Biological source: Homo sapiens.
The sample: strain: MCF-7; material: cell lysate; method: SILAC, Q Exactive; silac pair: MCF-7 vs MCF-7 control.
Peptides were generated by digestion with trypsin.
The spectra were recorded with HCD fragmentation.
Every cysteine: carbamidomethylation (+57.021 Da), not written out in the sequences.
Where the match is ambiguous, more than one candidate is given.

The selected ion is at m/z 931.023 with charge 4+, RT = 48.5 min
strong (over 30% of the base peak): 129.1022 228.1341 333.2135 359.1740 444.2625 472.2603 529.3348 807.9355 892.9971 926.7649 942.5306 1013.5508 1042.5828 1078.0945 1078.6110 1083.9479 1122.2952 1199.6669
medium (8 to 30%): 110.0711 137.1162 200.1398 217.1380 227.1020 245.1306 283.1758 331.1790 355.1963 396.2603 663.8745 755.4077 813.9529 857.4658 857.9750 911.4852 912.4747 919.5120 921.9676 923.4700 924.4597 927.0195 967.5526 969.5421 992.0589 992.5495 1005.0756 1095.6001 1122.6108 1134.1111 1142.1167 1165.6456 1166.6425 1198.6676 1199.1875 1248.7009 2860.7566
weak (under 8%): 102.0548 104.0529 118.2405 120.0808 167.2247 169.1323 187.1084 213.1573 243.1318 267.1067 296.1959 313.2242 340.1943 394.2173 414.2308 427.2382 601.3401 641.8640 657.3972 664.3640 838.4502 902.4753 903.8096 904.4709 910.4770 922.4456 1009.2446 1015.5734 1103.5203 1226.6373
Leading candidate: GGIMLPEKSQGKVLQATVVAVGSGSKGKGGEIQPVSVK
Conf.: very likely
Mods: none; Calculated mass: 3720.0608 Da; Share of listed intensity explained: 66%; Cleavages seen: 17 of 37; Observed mass: 3720.063 Da
Peaks accounted for: {"imm E": 102.0548, "imm M": 104.0529, "y(1)-H2O": 129.1022, "int. VS": 187.1084, "a(3)": 200.1398, "int. VL": 213.1573, "int. IM-CO": 217.1380, "int. PE": 227.1020, "b(3)": 228.1341, "int. EI": 243.1318, "int. IM": 245.1306, "a(4)": 331.1790, "y(3)": 333.2135, "int. PEK": 355.1963, "b(4)": 359.1740, "int. LQAT": 414.2308, "a(5)": 444.2625, "b(5)": 472.2603, "y(5)": 529.3348, "y(6)": 657.3972, "y(17)++": 807.9355, "y(18)++": 857.4658, "y(18)++ isotope": 857.9750, "y(19)++": 892.9971, "b(18)++": 919.5120, "precursor-NH3++++": 926.7649, "precursor-NH3++++ isotope": 927.0195, "y(20)++": 942.5306, "y(21)++": 992.0589, "y(10)": 1013.5508, "y(22)++": 1042.5828, "y(23)++": 1078.0945, "y(33)+++": 1083.9479, "y(24)++": 1142.1167, "y(12)": 1198.6676, "y(12) isotope": 1199.6669, "b(12)": 1226.6373}